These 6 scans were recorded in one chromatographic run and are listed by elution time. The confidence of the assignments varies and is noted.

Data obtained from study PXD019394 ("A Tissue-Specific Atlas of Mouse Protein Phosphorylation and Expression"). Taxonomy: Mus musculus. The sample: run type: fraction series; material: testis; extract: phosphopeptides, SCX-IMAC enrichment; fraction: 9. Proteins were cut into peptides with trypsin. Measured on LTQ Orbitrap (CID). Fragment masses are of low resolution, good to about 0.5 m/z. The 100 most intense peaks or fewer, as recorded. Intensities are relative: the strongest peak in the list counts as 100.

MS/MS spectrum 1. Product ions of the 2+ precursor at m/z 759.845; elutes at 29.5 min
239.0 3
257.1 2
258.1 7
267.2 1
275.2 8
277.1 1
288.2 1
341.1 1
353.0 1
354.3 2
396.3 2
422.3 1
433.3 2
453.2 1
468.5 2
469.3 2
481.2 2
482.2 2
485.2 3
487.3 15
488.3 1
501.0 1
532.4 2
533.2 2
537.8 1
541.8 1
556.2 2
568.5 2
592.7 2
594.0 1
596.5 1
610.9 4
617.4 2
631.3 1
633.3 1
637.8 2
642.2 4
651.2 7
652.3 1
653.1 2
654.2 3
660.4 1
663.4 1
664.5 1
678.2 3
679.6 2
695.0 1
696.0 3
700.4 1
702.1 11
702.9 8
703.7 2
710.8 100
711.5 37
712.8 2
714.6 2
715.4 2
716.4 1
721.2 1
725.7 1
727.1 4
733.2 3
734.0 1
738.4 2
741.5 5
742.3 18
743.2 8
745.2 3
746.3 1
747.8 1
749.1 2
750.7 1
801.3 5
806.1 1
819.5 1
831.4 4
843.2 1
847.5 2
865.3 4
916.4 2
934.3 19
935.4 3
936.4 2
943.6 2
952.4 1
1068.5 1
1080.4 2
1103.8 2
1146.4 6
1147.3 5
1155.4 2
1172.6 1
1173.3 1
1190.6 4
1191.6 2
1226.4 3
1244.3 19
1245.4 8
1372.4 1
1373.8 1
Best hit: SLQSSSKFS[Phospho]PDQK
Match probability: 98%
Annotated peaks:
precursor-H3PO4++ 710.8
b9-H3PO4+ 934.3
b11+ 1244.3
y4+ 487.3
y2+ 275.2
b11+ iso1 1245.4
y2-NH3+ 258.1
b11-H3PO4+ 1146.4
b11-H3PO4+ iso1 1147.3
y6+ 801.3
y11-H3PO4++ 610.9
b8+ 865.3
y7-H3PO4+ 831.4
y10+ 1190.6
b11-H2O+ 1226.4
b9-H3PO4+ iso1 935.4
b5-H2O+ 485.2
y5+ 654.2
y10+ iso1 1191.6
b12-H3PO4++ 637.8
y2-H2O+ 257.1
b8-H2O+ 847.5
y4+ iso1 488.3

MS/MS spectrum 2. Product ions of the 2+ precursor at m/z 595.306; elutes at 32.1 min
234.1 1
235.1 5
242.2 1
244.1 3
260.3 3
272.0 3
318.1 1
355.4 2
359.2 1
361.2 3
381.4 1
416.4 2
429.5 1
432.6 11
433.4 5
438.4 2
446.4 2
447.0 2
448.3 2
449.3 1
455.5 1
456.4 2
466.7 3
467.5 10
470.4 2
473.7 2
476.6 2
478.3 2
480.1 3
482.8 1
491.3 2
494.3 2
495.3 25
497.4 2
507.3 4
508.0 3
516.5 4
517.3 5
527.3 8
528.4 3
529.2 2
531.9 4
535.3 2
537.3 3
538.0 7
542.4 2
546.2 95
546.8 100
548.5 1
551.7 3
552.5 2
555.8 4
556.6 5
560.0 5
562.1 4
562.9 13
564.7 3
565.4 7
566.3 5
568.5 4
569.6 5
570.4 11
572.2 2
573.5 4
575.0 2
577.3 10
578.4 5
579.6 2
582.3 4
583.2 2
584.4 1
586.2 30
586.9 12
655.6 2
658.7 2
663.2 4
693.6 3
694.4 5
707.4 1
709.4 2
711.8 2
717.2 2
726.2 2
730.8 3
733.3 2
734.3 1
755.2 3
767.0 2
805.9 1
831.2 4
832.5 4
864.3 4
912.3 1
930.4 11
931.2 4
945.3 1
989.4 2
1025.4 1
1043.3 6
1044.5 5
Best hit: SLGTHS[Phospho]PAVLK
Match probability: 90%
Annotated peaks:
precursor-H3PO4++ 546.2
precursor-H2O++ 586.2
y9++ 495.3
b9+ 930.4
y5+ 527.3
b6-H3PO4+ 565.4
b10+ 1043.3
y6+ 694.4
b6+ 663.2
b9-H3PO4+ 832.5
b9+ iso1 931.2
y2+ 260.3
y5+ iso1 528.4
b5-H2O+ 478.3

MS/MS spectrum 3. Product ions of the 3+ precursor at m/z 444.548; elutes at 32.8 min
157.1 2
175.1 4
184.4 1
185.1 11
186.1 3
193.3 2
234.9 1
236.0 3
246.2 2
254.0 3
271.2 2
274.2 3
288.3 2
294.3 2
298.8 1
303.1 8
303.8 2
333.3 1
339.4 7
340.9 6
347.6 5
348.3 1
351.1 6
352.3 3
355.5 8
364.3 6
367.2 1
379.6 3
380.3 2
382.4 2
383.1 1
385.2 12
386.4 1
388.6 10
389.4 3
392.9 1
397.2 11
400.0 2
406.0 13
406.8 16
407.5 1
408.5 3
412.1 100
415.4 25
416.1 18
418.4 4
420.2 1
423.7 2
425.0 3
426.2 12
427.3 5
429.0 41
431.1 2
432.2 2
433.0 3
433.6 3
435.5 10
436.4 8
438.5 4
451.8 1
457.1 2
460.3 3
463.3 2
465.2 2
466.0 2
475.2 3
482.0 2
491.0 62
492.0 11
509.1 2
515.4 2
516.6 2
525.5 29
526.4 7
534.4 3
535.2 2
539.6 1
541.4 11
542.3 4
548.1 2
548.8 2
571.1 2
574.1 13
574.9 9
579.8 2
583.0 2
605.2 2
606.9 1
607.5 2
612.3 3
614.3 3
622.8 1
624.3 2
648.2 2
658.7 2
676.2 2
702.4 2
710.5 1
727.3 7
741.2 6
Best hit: SPS[Phospho]PRPNMPIR
Match probability: 98%
Annotated peaks:
precursor-H3PO4+++ 412.1
y8++ 491.0
y9-H3PO4++ 525.5
y9++ or y10-H3PO4++ 574.1
y3+ 385.2
b2+ 185.1
b5++ or b6-H3PO4++ 303.1
y6+ 727.3
b4-H3PO4+ 351.1
y1+ 175.1
b5+ 605.2
y3+ iso1 386.4

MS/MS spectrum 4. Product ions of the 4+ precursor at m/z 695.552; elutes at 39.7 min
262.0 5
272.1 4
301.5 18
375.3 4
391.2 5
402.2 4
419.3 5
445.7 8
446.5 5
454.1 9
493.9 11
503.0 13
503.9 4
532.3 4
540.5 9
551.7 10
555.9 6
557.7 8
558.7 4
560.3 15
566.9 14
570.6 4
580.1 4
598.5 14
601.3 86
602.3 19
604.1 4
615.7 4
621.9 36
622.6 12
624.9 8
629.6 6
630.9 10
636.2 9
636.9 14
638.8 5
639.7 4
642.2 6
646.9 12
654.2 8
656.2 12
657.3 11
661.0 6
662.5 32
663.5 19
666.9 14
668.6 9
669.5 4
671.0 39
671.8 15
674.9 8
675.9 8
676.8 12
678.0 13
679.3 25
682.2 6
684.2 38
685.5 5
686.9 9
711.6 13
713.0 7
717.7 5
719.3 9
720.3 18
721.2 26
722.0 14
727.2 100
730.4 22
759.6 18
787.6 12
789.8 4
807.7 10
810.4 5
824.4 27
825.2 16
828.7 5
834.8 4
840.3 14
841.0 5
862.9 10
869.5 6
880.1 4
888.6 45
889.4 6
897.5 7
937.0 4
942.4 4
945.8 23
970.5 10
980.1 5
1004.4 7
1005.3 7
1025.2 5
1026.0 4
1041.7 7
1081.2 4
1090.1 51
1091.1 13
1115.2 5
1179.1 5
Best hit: SRSHPC[Carbamidomethyl]T[Phospho]PVGT[Phospho]PPLQNC[Carbamidomethyl]EPIESR
Match probability: 25%
Other possibilities: S[Phospho]RSHPC[Carbamidomethyl]T[Phospho]PVGTPPLQNC[Carbamidomethyl]EPIESR (prob. 25%); SRS[Phospho]HPC[Carbamidomethyl]T[Phospho]PVGTPPLQNC[Carbamidomethyl]EPIESR (prob. 20%); S[Phospho]RS[Phospho]HPC[Carbamidomethyl]TPVGTPPLQNC[Carbamidomethyl]EPIESR (prob. 5%)
Localization is not certain.
Annotated peaks, taking the likeliest candidate:
b18+++ 727.2
y5+ 601.3
b18++ 1090.1
b15++ or y16-H3PO4++ 888.6
b17+++ 684.2
b11-H3PO4++ 621.9
b14++ 824.4
b16++ 945.8
y6+ 730.4
y5+ iso1 602.3
y12++ 720.3
y9++ 566.9
b9-H3PO4++ or y8++ 503.0
b9++ 551.7
b16+++ 630.9
b12++ or b13-H3PO4++ 719.3
y3+ 391.2
y2+ 262.0

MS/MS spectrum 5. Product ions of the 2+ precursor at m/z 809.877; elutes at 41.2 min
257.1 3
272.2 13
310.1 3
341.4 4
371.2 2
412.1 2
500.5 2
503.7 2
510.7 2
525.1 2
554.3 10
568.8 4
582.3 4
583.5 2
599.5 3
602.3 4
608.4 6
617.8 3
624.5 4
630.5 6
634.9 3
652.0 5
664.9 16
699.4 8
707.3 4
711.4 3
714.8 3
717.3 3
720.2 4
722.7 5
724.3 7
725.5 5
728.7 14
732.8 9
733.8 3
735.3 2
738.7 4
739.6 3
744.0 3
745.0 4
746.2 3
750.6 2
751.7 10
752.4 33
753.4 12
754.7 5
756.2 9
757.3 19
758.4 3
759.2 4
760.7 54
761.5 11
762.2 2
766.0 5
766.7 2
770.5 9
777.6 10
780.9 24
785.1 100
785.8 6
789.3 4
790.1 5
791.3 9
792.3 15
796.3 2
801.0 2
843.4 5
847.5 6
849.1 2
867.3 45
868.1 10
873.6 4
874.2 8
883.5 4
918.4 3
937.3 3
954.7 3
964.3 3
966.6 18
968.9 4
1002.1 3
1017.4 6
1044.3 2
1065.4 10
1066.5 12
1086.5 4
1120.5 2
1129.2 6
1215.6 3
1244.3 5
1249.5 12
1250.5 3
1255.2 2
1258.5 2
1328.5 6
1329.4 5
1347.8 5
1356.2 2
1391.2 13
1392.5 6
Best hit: VKFDYVPTDTT[Phospho]PR
Match probability: 85%
Other possibilities: VKFDYVPTDT[Phospho]TPR (prob. 10%)
Localization is not certain.
Annotated peaks, taking the likeliest candidate:
precursor-H3PO4++ 760.7
y7+ 867.3
b6+ 752.4
y8+ 966.6
y2+ 272.2
b6+ iso1 753.4
b11-H3PO4+ 1249.5
b9+ 1065.4
y4+ 554.3
y7+ iso1 868.1
y6+ 770.5
b11-H3PO4+ iso1 1250.5
b6-NH3+ 735.3

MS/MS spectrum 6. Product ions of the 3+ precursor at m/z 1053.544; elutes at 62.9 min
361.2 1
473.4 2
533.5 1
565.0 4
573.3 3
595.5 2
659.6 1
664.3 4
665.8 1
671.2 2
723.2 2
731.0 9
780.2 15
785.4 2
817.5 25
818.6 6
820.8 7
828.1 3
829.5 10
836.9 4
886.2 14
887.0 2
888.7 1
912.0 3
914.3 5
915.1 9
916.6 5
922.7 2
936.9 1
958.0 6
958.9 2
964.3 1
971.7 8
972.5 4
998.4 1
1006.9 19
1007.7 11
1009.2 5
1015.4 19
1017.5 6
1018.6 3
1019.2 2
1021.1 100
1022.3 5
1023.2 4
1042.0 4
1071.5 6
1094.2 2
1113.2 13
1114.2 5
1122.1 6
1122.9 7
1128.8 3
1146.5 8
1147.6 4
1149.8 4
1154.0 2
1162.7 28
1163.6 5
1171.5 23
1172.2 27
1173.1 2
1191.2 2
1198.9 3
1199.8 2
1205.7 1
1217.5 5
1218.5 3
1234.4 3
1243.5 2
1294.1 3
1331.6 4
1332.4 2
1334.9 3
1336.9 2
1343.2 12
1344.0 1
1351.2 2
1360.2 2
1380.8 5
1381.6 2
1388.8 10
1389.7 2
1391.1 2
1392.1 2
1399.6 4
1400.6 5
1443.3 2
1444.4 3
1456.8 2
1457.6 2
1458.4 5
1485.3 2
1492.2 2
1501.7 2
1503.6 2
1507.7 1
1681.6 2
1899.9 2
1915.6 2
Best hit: IERPVS[Phospho]PLRDAEDVLGNAETVPFVLDVK
Match probability: 99%
Annotated peaks:
precursor-H3PO4+++ 1021.1
b21-H2O++ 1162.7
y7+ 817.5
b21++ or b22-H3PO4++ 1171.5
b18++ or y19-H2O++ 1006.9
b13++ or b14-H3PO4++ 780.2
b15++ 886.2
b20-H2O++ 1113.2
b24++ 1343.2
y13+ 1388.8
b14++ 829.5
b13-H3PO4++ 731.0
y10+ 1146.5
b17++ 971.7
b21-H3PO4++ 1122.9
y7+ iso1 818.6
y9+ 1017.5
b20++ 1122.1
b18-H3PO4++ 958.0
b19++ 1071.5
y25++ 1380.8
y8+ 916.6
y11+ 1217.5
y10+ iso1 1147.6
b6-H3PO4+ 664.3
b15-H3PO4++ 836.9
b25++ 1399.6
y11+ iso1 1218.5
y9+ iso1 1018.6
y14+ 1501.7
y13+ iso1 1389.7